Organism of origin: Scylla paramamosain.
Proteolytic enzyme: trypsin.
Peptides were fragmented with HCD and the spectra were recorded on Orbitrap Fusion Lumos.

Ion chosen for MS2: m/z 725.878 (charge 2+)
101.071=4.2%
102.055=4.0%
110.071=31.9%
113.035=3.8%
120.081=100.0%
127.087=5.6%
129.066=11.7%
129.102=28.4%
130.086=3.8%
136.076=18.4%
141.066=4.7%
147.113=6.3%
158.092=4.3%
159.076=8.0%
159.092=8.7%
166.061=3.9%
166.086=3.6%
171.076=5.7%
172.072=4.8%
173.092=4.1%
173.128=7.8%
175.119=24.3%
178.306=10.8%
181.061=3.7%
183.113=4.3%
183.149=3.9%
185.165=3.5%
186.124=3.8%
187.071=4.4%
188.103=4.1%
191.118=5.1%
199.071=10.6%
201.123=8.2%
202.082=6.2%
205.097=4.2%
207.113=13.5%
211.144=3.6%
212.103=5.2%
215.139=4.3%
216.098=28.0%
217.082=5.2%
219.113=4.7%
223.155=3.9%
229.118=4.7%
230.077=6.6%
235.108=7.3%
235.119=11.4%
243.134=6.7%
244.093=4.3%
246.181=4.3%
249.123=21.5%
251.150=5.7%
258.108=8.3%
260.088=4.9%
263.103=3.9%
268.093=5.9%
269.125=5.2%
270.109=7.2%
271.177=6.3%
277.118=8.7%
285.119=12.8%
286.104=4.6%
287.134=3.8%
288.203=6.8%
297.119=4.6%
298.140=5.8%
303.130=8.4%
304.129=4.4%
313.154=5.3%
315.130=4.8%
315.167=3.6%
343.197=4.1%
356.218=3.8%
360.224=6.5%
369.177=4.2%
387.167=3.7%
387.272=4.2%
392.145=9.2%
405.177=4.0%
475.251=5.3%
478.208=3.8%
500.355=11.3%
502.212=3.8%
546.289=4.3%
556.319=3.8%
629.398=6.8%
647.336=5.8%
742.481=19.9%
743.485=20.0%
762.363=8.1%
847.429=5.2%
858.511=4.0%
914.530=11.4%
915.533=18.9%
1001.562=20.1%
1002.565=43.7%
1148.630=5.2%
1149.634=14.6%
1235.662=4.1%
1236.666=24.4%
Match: TNSFSGDLELVIR (prob. 99%)
Modifications: none
Molecular formula: C63H103N17O22
Bonds covered: 10 of 12
Measured neutral mass: 1449.741 Da
Specificity: one end was not made by the enzyme
Peak annotations: {"immonium E": 102.055, "immonium F": 120.081, "y1-NH3": 158.092, "y1": 175.119, "a2": 188.103, "b2-NH3": 199.071, "b2": 216.098, "int(SGD)": 260.088, "y2-NH3": 271.177, "b3-H2O": 285.119, "b3-NH3": 286.104, "y2": 288.203, "b3": 303.130, "int(LEL)": 356.218, "y3": 387.272, "y4": 500.355, "y5": 629.398, "y6": 742.481, "y8": 914.530, "y9": 1001.562, "y10": 1148.630, "y11": 1235.662}